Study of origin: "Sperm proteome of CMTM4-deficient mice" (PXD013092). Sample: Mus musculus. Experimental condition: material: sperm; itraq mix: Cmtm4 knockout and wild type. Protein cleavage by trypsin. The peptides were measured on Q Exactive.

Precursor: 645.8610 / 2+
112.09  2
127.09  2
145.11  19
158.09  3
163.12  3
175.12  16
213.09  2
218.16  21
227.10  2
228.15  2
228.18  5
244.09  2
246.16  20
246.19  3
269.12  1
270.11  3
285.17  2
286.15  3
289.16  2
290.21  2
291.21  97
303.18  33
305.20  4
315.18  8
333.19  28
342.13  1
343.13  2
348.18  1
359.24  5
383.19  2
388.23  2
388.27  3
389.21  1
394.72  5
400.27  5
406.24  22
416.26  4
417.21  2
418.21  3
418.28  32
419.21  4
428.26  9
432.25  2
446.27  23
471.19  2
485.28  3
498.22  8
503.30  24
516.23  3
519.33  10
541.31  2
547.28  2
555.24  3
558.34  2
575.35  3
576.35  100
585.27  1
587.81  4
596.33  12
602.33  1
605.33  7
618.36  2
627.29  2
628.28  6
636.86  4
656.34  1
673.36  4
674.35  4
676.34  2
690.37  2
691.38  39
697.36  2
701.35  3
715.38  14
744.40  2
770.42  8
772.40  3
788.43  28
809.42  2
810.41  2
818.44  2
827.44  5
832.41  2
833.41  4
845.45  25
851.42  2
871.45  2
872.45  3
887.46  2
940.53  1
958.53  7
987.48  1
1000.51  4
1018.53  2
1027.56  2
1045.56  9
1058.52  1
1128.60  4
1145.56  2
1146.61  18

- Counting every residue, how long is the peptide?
  The peptide has 9 residues.

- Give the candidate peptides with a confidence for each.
  1. [Acetyl]-DK[iTRAQ4plex]AVDGLDK[iTRAQ4plex]	0.98

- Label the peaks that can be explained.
  291.21 is y1+, 406.24 is y2+, 519.33 is y3+, 576.35 is y4+, 691.38 is y5+, 715.38 is b5+, 772.40 is b6+, 1000.51 is b8+, 388.23 is y2-H2O+, 389.21 is y2-NH3+, 558.34 is y4-H2O+, 673.36 is y5-H2O+, 674.35 is y5-NH3+, 697.36 is b5-H2O+, 744.40 is a6+, 636.86 is p-H2O++, 145.11 is tag ion

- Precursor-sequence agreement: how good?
  The theoretical value, m/z 645.8608, yields a relative error of +0.3 ppm.

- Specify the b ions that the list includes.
  b5, b6 and b8.